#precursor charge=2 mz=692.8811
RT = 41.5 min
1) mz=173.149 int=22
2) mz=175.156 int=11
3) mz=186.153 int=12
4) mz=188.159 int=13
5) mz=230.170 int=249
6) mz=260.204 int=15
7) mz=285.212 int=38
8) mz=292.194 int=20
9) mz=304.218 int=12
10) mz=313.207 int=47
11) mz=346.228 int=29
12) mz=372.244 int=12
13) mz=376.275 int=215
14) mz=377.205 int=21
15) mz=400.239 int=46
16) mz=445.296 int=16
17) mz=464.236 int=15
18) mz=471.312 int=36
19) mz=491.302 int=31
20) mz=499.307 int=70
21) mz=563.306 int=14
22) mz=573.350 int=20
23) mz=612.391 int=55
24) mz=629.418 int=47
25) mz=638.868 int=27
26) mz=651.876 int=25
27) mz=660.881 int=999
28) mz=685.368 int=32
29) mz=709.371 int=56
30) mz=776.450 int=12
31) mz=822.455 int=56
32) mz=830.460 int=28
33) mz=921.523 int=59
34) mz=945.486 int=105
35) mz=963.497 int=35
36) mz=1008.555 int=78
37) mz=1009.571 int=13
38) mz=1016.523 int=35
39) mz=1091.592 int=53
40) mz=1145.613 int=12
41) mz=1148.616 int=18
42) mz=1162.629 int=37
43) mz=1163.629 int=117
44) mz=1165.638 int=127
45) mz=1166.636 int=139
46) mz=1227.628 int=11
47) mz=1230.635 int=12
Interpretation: [TMT6plex]-M[Oxidation]SVIW[Dioxidation]DK[TMT6plex], probable, 90%
Modified residues: a TMT 6/10/11-plex tag on the N-terminus, oxidation on M1, dioxidation on W5 and a TMT 6/10/11-plex tag on K7; Formula: C56[13C]8H103N11[15N]2O18S; Calculated mass: 1383.7474 Da; Mass error: +0.2 ppm; Explained intensity: 67%; Bonds covered: 6 of 6; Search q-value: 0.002; Measured neutral mass: 1383.748 Da; Residues the ladder does not order: none
Fragment assignments: {"660.881": "p-CH4SO 2+", "230.170": "intact tag", "376.275": "y1", "945.486": "b6-CH4SO", "1008.555": "y6", "499.307": "b3-CH4SO", "921.523": "y5", "822.455": "y4", "709.371": "y3", "612.391": "b4-CH4SO", "400.239": "b2-CH4SO", "491.302": "y2", "830.460": "b5-CH4SO", "377.205": "b1", "464.236": "b2", "563.306": "b3"}

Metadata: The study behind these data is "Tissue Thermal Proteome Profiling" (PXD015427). Material from Rattus norvegicus was analysed. The peptides result from digestion with trypsin. MS instrument: Q Exactive | fragmentation: HCD.